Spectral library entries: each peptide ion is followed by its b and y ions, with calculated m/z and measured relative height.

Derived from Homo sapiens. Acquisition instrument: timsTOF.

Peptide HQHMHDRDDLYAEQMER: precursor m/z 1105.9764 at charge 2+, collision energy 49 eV
563.261	93	y4
763.340	89	y6
786.310	80	b6
1039.488	100	y8
1057.438	38	b8
1154.515	56	y9

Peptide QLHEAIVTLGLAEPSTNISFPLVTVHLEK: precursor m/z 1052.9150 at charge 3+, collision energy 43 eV
379.209	74	b3
518.313	40	y9^2
526.298	94	y4
531.801	100	b10^2
579.289	50	b5
635.364	81	y11^2
688.383	63	b13^2
691.906	100	y12^2
692.373	53	b6
726.414	35	y6
791.441	49	b7
825.483	25	y7
887.970	53	b17^2
891.493	66	y16^2
892.489	82	b8
944.512	7	b18^2
991.533	47	y18^2
1005.573	61	b9
1035.620	28	y9
1048.075	89	y19^2
1062.594	84	b10
1175.678	43	b11
1246.715	9	b12
1269.720	17	y11
1375.758	69	b13

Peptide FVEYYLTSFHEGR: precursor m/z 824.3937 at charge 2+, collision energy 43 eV
232.140	17	y2
247.144	26	b2
361.183	32	y3
376.187	35	b3
498.242	29	y4
539.250	24	b4
645.310	43	y5
702.313	22	b5
732.342	40	y6
833.390	64	y7
946.474	100	y8
1003.477	23	b8
1109.537	37	y9
1272.601	25	y10
1287.604	4	b10